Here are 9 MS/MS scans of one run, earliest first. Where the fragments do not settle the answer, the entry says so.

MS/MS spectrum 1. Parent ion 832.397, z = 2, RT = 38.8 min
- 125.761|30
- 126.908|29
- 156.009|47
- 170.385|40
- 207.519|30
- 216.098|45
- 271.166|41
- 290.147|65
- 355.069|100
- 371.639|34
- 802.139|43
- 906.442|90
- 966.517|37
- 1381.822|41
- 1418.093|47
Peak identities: 290.15: y2 +DR, 906.44: y8, 216.10: b2 +SQ
Candidate sequences: {"SQAPMDKPHAPVDDR": "60%"}

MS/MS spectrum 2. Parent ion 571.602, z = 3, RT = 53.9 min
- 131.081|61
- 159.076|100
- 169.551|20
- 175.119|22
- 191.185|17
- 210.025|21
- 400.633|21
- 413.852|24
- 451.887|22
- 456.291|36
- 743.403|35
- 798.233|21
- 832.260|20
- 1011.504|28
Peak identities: 175.12: y1 +R, 456.29: y4 +PAL, 743.40: y7 +TGE, 159.08: b2 +SA, 131.08: a2
Candidate sequences: {"SAVPDM[+15.9949]DHTTGEPALR": "85%"}
Modified residues: oxidation on M6
Molecular formula: C70H113N21O27S
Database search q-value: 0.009
Species: Chlamydomonas reinhardtii

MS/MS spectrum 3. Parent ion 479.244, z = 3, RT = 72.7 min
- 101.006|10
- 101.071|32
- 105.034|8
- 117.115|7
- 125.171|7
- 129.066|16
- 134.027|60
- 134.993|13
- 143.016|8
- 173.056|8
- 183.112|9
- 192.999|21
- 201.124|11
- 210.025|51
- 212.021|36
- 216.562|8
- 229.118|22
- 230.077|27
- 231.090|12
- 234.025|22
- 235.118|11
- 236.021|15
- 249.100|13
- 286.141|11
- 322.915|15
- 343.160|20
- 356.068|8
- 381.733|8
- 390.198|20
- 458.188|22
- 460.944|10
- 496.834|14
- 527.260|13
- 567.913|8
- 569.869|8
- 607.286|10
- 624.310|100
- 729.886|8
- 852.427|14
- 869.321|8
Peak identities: 390.20: y3 +NEK, 527.26: y4 +H, 624.31: y5 +P, 852.43: y7 +DI, 129.07: b2 +GA, 607.29: y5-NH3, 101.07: a2, 230.08: internal DGG, 286.14: internal LDG, 343.16: internal LDGG
Candidate sequences: {"GALDGGLDIPHNEK": "90%"}
Modified residues: none
Molecular formula: C61H98N18O22
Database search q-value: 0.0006
Species: Chlamydomonas reinhardtii

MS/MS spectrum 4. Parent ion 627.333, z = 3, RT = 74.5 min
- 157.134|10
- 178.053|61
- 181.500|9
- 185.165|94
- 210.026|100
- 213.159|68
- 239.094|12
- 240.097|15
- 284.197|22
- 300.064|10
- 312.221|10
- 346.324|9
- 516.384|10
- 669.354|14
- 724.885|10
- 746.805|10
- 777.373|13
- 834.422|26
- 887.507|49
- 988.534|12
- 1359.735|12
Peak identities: 887.51: y7, 669.35: y11++, 834.42: y14++ +AMQ, 213.16: b2 +VL, 284.20: b3 +A, 185.17: a2
Candidate sequences: {"VLAMQPDHTPYPLNRK": "90%"}
Modified residues: none
Molecular formula: C84H134N24O23S
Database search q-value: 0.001
Species: Chlamydomonas reinhardtii

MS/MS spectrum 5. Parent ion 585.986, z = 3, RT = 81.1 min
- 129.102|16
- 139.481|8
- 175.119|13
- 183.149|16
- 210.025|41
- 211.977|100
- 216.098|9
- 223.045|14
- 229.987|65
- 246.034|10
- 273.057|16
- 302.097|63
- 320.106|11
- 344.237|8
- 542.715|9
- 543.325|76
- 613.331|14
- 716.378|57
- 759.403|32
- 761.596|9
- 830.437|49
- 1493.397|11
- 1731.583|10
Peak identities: 175.12: y1 +R, 543.33: y5, 759.40: y7 +SE, 830.44: y8 +A, 716.38: b7
Candidate sequences: {"KMIGATNPLASEPGTIR": "90%"}
Modified residues: none
Molecular formula: C75H130N22O24S
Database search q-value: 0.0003

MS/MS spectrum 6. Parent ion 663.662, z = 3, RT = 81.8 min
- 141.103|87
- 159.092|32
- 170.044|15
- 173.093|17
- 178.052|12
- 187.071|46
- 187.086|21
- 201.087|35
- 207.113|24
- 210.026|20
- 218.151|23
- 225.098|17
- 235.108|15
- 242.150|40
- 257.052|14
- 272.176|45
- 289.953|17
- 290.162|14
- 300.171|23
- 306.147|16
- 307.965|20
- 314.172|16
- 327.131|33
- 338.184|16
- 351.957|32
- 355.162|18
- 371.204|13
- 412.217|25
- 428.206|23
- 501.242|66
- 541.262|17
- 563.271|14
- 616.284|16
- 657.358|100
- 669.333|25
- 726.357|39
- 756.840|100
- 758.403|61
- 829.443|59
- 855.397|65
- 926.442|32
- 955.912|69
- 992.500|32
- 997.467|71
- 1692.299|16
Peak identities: 218.15: y2 +AK, 657.36: y6, 758.40: y7 +T, 829.44: y8 +A, 992.50: y9 +Y, 225.10: b2 +HS, 338.18: b3 +L, 501.24: b4 +Y, 669.33: b6 +PA, 726.36: b7 +G, 855.40: b8 +E, 428.21: b8++, 926.44: b9 +A, 997.47: b10 +A, 616.28: b12++ +YA, 173.09: internal AT, 187.07: internal GE, 201.09: internal EA, 207.11: internal AY-CO, 235.11: internal AY, 306.15: internal AAY, 327.13: internal PDN, 355.16: internal PAGE
Candidate sequences: {"HSLYPAGEAAYATPDNIAK": "99%"}
Modified residues: none
Molecular formula: C89H133N23O29
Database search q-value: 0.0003
Species: Chlamydomonas reinhardtii

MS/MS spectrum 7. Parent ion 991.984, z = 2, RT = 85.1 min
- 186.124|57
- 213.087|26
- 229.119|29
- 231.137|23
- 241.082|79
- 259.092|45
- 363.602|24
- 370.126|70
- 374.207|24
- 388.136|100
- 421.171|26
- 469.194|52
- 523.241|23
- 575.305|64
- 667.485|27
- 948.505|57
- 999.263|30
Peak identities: 575.31: y5, 948.51: y8 +PYI, 259.09: b2 +EE, 388.14: b3 +E, 241.08: b2-H2O, 370.13: b3-H2O, 469.19: b4-H2O, 186.12: internal GK, 229.12: internal EV, 374.21: internal PYI, 421.17: internal YQE
Candidate sequences: {"EEEVYQEKPYIGKEEL": "90%"}
Modified residues: none
Molecular formula: C89H135N19O32
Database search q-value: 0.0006
Species: Chlamydomonas reinhardtii

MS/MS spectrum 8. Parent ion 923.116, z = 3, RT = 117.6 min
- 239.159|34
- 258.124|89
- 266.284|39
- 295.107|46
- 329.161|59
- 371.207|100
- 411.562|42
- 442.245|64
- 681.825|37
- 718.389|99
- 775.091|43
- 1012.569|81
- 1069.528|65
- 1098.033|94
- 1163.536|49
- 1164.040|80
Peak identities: 718.39: y6, 1069.53: y21++, 1098.03: y22++ +G, 1163.54: y23++ +M, 371.21: b3 +LAW, 442.25: b4 +A, 258.12: internal AW, 329.16: internal AWA, 1164.04: y23++ iso1
Candidate sequences: {"LAWAMGPGGGEEVGAAHLMDVPQSMKK": "60%"}

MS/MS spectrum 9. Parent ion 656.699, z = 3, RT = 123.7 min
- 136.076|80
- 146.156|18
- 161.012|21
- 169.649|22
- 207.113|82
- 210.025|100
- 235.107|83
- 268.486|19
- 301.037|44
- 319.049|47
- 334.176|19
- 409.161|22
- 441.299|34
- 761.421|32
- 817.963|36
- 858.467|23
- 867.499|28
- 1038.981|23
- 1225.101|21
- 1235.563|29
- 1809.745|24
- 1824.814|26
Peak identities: 761.42: y13++, 817.96: y14++ +I, 867.50: y15++ +V, 235.11: b2 +AY, 334.18: b3 +V, 207.11: a2, 136.08: Y immonium
Candidate sequences: {"AYVIFRPPAGQEHLLTR": "60%"}

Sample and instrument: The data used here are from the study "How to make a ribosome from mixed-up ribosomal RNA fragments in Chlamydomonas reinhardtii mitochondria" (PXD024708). This one is from Chlamydomonas reinhardtii. Methanol/ammonium acetate precipitation, DTT reduction, iodoacetamide alkylation, trypsin digestion; nanoLC (C18, 160 min gradient) on Q Exactive Plus, positive mode DDA, HCD top10. The proteins were cleaved with trypsin.